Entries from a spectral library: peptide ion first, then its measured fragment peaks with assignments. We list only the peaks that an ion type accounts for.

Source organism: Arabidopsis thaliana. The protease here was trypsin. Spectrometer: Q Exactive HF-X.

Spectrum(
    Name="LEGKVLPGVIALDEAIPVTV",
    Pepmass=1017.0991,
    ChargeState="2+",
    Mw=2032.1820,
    Mz=[155.081,169.134,185.128,186.123,197.128,201.087,201.123,211.143,215.139,219.134,243.134,245.077,254.149,280.166,298.176,300.155,300.191,316.114,318.202,367.233,397.245,398.274,413.239,415.255,428.250,429.198,438.270,503.817,509.308,527.320,528.335,539.337,551.356,612.408,622.390,640.402,653.390,717.916,737.455,794.476,893.545,951.549,1006.628,1077.665,1190.745,1305.768,1393.783,1434.819,1487.851,1505.854,1590.937,1618.943,1619.941],
    intensity=[3,58,4,6,76,2,9,2,5,48,3,4,10,7,37,3,4,10,4,9,18,3,3,100,4,6,9,5,5,10,3,10,8,3,3,28,5,3,3,3,17,3,13,10,5,2,2,4,2,15,4,18,20],
    label=["PG internal","PV-CO internal","IA internal","GK internal","PV internal","EA internal","y2-H2O","LP internal","a2","y2","b2","DE internal","PGV internal","PVT-H2O internal","PVT internal","b3","y3-H2O","DEA internal","y3","VLPG internal","y4-H2O","GKVL internal","IALD internal","y4","b4","ALDE internal","PGVIA internal","b10 2+","b5-H2O","b5","y5","b11 2+","PGVIAL internal","a6","b6-H2O","b6","b13 2+","b14 2+","b7","b8","b9","y19-H2O 2+","b10","b11","b12","b13","y14","b14","b15-H2O","b15","a16","b16","b16 13C"]
)
Chance of being right: 0.99